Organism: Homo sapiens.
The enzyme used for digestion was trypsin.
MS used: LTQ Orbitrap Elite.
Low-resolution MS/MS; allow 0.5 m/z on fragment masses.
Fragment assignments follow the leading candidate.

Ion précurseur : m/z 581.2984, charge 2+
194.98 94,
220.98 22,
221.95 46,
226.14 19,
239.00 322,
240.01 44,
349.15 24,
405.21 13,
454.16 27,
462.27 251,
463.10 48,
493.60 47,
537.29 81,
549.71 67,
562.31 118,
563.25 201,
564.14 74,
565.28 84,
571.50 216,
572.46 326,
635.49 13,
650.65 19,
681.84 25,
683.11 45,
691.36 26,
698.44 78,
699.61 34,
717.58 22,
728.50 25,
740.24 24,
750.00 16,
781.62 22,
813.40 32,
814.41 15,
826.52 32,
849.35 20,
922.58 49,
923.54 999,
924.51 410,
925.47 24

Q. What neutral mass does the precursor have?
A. 1160.582 Da, from (m/z − 1.00728) × 2.

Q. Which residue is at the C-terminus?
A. Arginine, written R.

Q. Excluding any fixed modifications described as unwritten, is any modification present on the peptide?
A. Yes, it carries a heavy SILAC label on R9.

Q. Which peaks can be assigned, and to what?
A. {"349.15": "y3", "698.44": "y5", "826.52": "y6", "923.54": "y7", "462.27": "y7^2", "239.00": "b2", "813.40": "b6", "572.46": "parent-H2O^2", "699.61": "y5 isotope", "814.41": "b6 isotope", "924.51": "y7 isotope"}

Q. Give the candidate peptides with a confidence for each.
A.
- THPQWYPAR[Label:13C(6)] (very strong, 99%)